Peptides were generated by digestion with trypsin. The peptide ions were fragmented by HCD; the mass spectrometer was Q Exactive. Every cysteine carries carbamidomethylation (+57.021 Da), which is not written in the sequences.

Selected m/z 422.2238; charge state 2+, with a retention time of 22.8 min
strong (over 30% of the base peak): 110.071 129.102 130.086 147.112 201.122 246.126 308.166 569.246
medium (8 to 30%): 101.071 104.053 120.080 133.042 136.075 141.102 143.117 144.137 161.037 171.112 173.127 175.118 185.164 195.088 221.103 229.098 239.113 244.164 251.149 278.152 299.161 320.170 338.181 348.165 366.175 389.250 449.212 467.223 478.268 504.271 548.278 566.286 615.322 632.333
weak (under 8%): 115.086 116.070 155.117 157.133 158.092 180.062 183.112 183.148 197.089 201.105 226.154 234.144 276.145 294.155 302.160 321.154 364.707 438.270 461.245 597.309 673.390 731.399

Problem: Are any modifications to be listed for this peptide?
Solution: No modification to report.

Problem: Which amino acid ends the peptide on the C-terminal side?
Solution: Lysine, written K.

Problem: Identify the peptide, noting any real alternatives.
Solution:
- DLHTVMK, almost certain

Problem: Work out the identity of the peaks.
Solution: 147.112 [y1], 278.152 [y2], 478.268 [y4], 615.322 [y5], 308.166 [y5^2+], 364.707 [y6^2+], 366.175 [b3], 467.223 [b4], 566.286 [b5], 129.102 [y1-H2O], 130.086 [y1-NH3], 461.245 [y4-NH3], 597.309 [y5-H2O], 299.161 [y5-H2O^2+], 348.165 [b3-H2O], 449.212 [b4-H2O], 548.278 [b5-H2O], 201.122 [a2], 338.181 [a3], 221.103 [HT-H2O internal], 239.113 [HT internal], 251.149 [LH internal], 104.053 [M immonium], 110.071 [H immonium]

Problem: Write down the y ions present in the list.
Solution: y1, y2, y4, y5 and y6.

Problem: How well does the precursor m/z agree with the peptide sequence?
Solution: The m/z calculates to 422.2233, so the error is +1.2 ppm.

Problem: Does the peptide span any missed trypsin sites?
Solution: No, none.

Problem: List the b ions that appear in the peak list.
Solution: b3, b4 and b5.